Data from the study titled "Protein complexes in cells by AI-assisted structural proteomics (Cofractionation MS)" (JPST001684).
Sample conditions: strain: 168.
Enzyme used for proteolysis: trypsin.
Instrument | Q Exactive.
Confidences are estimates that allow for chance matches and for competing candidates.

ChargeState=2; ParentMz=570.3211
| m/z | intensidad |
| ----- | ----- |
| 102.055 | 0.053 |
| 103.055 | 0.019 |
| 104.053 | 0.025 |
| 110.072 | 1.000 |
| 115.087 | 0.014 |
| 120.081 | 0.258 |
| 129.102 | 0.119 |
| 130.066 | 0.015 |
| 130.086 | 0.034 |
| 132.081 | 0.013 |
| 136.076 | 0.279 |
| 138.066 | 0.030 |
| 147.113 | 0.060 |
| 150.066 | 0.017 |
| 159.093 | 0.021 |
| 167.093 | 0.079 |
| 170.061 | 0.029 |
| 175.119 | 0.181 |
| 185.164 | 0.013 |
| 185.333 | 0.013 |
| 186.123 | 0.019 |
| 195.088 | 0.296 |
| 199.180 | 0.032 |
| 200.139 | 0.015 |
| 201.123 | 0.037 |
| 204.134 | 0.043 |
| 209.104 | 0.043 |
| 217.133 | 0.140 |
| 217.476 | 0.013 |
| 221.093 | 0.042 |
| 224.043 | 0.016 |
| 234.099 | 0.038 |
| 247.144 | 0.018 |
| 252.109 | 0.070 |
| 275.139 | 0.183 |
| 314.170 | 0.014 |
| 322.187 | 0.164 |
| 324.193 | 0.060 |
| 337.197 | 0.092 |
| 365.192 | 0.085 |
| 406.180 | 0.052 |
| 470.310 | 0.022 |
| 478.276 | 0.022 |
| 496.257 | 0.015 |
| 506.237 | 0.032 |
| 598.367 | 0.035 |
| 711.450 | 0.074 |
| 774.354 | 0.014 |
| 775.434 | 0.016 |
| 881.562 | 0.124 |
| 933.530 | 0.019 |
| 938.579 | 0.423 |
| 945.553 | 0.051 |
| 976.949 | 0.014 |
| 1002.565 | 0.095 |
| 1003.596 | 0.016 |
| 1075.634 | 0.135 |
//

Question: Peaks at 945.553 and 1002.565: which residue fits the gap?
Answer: A difference of 57.012 is observed; it matches glycine (G), residue mass 57.021.

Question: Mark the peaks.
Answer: {"y(1)": 175.119, "y(8)": 945.553, "y(9)": 1002.565, "b(2)": 195.088, "b(3)": 252.109, "b(4)": 365.192, "b(5)": 478.276, "y(4)-CH4SO": 470.310, "y(5)-CH4SO": 598.367, "y(6)-CH4SO": 711.450, "y(9)-CH4SO": 938.579, "b(3)-H2O": 234.099, "a(2)": 167.093, "a(4)": 337.197, "imm. M": 104.053, "imm. H": 110.072}

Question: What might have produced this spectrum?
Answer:
  HGGILQM(ox)VLR	very strong, 99%

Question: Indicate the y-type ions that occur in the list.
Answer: y1, y8 and y9.